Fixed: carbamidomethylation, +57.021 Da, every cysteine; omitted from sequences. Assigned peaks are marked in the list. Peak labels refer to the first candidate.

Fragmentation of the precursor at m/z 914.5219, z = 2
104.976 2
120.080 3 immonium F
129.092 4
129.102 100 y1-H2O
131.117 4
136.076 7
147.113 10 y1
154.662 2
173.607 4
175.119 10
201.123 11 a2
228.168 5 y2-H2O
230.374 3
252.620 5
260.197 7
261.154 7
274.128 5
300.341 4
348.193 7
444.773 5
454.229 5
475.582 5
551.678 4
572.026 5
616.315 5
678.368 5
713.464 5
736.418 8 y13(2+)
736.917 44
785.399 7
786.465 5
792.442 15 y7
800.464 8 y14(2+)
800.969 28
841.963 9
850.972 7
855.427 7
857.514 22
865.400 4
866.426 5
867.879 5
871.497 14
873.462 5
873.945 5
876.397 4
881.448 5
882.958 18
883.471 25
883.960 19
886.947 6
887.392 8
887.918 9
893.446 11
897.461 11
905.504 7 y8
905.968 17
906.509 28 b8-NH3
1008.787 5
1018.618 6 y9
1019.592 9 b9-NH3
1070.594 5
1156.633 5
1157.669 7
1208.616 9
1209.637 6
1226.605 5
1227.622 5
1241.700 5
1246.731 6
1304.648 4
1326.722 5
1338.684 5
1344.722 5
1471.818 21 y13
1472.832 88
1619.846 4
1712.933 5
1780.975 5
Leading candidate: DIKPENLLLGFRGEVK [probable]
Mods: none
Elemental formula: C83H138N22O24
Precursor error: +2.1 ppm
Measured neutral mass: 1827.029 Da
Order not fixed by the main ion series: D1-I2, P4-L7, G10-V15

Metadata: Sample details: run type: standard. Precursor fragmentation: HCD. The sample consists of synthetic peptides.